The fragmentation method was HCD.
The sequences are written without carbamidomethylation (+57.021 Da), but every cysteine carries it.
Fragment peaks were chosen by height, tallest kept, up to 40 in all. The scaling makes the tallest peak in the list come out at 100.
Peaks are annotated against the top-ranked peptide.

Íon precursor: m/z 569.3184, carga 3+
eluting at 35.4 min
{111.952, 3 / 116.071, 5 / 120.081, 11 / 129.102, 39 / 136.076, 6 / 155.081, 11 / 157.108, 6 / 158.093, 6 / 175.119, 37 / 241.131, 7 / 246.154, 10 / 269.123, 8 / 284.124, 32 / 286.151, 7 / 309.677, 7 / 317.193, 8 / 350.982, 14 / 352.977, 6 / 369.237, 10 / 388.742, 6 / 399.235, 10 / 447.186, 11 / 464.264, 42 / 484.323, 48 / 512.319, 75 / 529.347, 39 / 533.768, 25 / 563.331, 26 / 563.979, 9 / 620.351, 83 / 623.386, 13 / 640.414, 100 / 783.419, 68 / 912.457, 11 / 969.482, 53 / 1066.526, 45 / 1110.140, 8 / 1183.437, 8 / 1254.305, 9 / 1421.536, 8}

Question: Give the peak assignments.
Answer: 175.119 = y1, 246.154 = y2, 317.193 = y3, 464.264 = y4, 563.331 = y5, 620.351 = y6, 783.419 = y7, 912.457 = y8, 969.482 = y9, 1066.526 = y10, 533.768 = y10^2+, 286.151 = b2, 399.235 = b3, 512.319 = b4, 640.414 = b5, 369.237 = b6^2+, 157.108 = y1-H2O, 158.093 = y1-NH3, 269.123 = b2-NH3, 623.386 = b5-NH3, 388.742 = b7-H2O^2+, 484.323 = a4, 155.081 = int PG, 284.124 = int PGE, 447.186 = int PGEY, 120.081 = imm. F, 136.076 = imm. Y

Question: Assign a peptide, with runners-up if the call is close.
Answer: RELLKPGEYGVFAAR 0.99